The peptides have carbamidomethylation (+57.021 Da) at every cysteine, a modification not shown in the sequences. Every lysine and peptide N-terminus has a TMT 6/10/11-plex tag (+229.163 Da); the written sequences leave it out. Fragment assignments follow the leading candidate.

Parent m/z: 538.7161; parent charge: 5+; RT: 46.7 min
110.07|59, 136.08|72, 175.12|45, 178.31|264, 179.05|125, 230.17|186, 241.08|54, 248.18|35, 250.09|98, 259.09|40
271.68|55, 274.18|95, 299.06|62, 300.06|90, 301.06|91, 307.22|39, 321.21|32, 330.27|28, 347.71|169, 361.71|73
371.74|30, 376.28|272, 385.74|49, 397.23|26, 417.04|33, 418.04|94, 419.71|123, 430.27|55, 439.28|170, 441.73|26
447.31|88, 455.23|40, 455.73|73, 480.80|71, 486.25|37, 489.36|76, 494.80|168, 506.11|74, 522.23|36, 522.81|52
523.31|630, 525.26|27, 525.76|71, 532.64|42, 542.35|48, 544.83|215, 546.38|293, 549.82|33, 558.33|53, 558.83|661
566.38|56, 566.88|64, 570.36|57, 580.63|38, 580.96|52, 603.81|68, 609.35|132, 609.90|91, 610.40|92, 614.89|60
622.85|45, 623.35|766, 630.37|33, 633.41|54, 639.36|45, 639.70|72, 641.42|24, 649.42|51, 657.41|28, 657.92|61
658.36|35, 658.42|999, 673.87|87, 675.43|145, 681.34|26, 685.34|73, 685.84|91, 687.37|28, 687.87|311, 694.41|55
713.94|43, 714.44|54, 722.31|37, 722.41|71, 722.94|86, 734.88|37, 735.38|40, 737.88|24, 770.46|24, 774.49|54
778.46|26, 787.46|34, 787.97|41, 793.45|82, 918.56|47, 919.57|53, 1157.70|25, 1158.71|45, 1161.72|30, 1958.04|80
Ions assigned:
376.28	y1
489.36	y2
546.38	y3
675.43	y4
774.49	y5
566.38	y6 2+
609.90	y7 2+
658.42	y8 2+
439.28	y8 3+
722.94	y9 2+
787.46	y10 2+
430.27	b5 2+
494.80	b6 2+
523.31	b7 2+
558.83	b8 2+
623.35	b9 2+
687.87	b10 2+
639.36	b13 3+
657.41	y4-H2O
649.42	y8-H2O 2+
713.94	y9-H2O 2+
778.46	y10-H2O 2+
1958.04	y15-NH3
549.82	b8-H2O 2+
241.08	internal-EE-H2O
259.09	internal-EE
542.35	internal-PSK
641.42	internal-PSKV
770.46	internal-PSKVE
230.17	intact tag
566.88	y6 2+ isotope
610.40	y7 2+ isotope
639.70	b13 3+ isotope
714.44	y9-H2O 2+ isotope
787.97	y10 2+ isotope
Call: KAGSGEGAEEPSKVEGLK (near certain)
Modifications: only the fixed ones
Chemical formula: C106[13C]16H205N25[15N]4O37
Precursor error: -1.0 ppm
Explained intensity: 58%
Observed mass: 2688.544 Da
Residues the ladder does not order: K1-G5

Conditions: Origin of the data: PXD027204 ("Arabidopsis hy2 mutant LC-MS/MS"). Sampled organism(s): Arabidopsis thaliana. For digestion, trypsin was used. Which instrument and fragmentation? Orbitrap Fusion Lumos and HCD.